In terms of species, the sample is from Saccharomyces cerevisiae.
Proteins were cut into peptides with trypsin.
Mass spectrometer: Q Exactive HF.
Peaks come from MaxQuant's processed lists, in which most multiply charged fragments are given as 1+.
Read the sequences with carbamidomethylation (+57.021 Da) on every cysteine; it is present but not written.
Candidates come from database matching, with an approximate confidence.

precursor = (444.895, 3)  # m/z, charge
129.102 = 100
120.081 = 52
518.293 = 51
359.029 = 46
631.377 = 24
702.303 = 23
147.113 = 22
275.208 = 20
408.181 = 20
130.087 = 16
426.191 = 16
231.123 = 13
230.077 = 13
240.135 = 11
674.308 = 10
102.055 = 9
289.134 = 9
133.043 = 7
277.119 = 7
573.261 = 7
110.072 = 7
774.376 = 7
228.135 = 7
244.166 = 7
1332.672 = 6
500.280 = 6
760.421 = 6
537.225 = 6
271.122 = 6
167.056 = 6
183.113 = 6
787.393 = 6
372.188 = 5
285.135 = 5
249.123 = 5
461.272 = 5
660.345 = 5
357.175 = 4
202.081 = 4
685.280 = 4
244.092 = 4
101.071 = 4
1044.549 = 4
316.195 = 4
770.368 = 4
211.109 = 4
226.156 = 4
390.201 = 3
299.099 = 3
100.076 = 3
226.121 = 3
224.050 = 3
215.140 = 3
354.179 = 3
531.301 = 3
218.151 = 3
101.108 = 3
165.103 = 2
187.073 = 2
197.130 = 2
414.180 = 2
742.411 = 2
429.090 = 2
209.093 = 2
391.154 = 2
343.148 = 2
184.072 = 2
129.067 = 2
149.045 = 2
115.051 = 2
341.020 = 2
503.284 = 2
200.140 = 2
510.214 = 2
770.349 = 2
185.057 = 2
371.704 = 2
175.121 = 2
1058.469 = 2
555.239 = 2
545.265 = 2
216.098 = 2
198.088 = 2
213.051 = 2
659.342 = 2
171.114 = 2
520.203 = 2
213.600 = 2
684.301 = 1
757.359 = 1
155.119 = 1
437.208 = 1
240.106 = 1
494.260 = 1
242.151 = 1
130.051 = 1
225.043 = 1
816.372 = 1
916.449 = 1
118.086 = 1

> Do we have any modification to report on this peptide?
No.

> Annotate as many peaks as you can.
147.113 → y1+
275.208 → y2+
461.272 → y4+
518.293 → y5+
631.377 → y6+
316.195 → y6++
760.421 → y7+
1044.549 → y9+
289.134 → b2+
426.191 → b3+
213.600 → b3++
573.261 → b4+
702.303 → b5+
1058.469 → b9+
129.102 → y1-H2O+
130.087 → y1-NH3+
500.280 → y5-H2O+
742.411 → y7-H2O+
271.122 → b2-H2O+
408.181 → b3-H2O+
685.280 → b5-NH3+
133.043 → a1+
545.265 → a4+
674.308 → a5+
1332.672 → precursor+
115.051 → GG internal
171.114 → LG internal
187.073 → GE internal
228.135 → LGG internal
244.092 → GGE internal
249.123 → FE-CO internal
277.119 → FE internal
285.135 → HF internal
357.175 → ELGG internal
372.188 → GGEK internal
390.201 → FEL internal
414.180 → HFE internal
101.108 → imm. K
102.055 → imm. E
110.072 → imm. H
120.081 → imm. F

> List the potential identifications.
CKHFELGGEKK
Probability: 0.99
Other candidates: none

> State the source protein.
Large ribosomal subunit protein eL42A (RPL42A, P0CX27), residues 88 to 98.

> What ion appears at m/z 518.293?
m/z 518.293 is due to y5+, that is, the last 5 residues (GGEKK), charge 1+.

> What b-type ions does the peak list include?
b2, b3, b4, b5 and b9.